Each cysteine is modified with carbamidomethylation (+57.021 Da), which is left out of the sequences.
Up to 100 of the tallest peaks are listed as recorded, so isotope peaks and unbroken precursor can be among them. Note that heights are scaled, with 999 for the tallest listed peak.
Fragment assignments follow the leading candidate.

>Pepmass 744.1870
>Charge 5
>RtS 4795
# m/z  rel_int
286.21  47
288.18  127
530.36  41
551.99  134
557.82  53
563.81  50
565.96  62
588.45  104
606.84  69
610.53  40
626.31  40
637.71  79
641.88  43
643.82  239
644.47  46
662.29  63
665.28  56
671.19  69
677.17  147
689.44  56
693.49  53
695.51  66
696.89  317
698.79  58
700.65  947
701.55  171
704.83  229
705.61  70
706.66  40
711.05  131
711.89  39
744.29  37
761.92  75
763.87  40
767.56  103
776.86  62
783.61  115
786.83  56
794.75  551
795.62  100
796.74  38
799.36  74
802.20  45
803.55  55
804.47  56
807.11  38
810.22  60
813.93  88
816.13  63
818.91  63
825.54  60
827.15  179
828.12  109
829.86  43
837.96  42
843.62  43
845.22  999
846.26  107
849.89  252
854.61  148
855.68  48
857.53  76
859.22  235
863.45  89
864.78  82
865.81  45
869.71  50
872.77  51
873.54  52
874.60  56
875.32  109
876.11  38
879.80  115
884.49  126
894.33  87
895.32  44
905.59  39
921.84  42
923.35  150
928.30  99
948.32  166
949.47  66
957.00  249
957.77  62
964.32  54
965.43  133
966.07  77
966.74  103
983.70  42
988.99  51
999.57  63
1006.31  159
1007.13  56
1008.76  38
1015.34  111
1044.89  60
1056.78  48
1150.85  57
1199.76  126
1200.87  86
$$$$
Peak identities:
- y15++, 845.22
- y12++, 700.65
- y14++, 794.75
- b20-H2O++ or b29+++, 1006.31
- y17++, 923.35
- y2, 288.18
- b20++, 1015.34
- y5, 588.45
- y18++, 966.74
- b18-H2O++, 928.30
- b25+++, 863.45
- b3, 286.21
- y9, 983.70
Shortlist:
1. LATPTYGDLNHLVSATMSGVTTSLRFPGQLNADLR (high)
Modifications: none
Molecular formula: C162H262N46O52S
Monoisotopic mass: 3715.8992 Da
Mass error: -0.2 ppm
Intensity explained: 33%
Bonds covered: 10 of 34
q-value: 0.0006
From protein: Tubulin beta-3 chain (Tubb3, Q9ERD7)
Measured neutral mass: 3715.899 Da
Residues the ladder does not order: L1-T3, P4-M17, G19-V20, T22-S23, L24-R25, P27-L30, N31-D33, L34-R35

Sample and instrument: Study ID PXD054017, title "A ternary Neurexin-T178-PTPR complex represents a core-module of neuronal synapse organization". Species in the dataset: Mus musculus and Rattus norvegicus. The sample: material: brain membrane fraction; treatment: affinity purification with anti-RTN4R; method: Orbitrap Elite, CID top10. For digestion, trypsin was used. Fragment tolerance: 0.5 m/z.